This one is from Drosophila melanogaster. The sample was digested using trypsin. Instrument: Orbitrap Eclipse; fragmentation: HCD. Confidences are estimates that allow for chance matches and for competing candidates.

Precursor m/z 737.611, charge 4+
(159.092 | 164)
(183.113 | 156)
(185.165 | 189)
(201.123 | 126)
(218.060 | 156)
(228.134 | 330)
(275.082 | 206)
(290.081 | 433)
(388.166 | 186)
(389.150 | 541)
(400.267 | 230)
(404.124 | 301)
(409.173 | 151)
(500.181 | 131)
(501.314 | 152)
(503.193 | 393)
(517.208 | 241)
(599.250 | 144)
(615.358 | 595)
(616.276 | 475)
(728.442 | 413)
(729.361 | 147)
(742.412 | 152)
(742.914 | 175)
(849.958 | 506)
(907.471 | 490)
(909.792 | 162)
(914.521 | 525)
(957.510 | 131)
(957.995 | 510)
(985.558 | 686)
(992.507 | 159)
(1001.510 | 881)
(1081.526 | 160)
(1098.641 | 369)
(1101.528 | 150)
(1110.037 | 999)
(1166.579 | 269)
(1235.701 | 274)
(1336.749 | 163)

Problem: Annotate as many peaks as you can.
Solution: 400.267 [y3 +PRK]; 501.314 [y4 +T]; 615.358 [y5 +N]; 728.442 [y6 +I]; 914.521 [y7 +W]; 985.558 [y8 +A]; 1098.641 [y9 +L]; 1235.701 [y10 +H]; 1336.749 [y11 +T]; 742.412 [y12^2 +F]; 849.958 [y14^2 +SQ]; 907.471 [y15^2 +D]; 957.995 [y16^2 +T]; 1001.510 [y17^2 +S]; 1081.526 [y18^2 +C(cam)]; 1110.037 [y19^2 +G]; 1166.579 [y20^2 +I]; 228.134 [b2 +IN]; 388.166 [b3 +C(cam)]; 517.208 [b4 +E]; 616.276 [b5 +V]; 729.361 [b6 +I]; 992.507 [y17-H2O^2]; 1101.528 [y19-NH3^2]; 500.181 [b4-NH3]; 599.250 [b5-NH3]; 218.060 [int. GC(cam)]; 275.082 [int. NC(cam)]; 290.081 [int. C(cam)E]; 389.150 [int. C(cam)EV]; 404.124 [int. NC(cam)E]; 503.193 [int. NC(cam)EV]; 159.092 [imm W]; 742.914 [y12^2 iso1]

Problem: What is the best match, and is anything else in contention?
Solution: INC(cam)EVIGC(cam)STDSQFTHLAWINTPRK
Chance of being right: 99%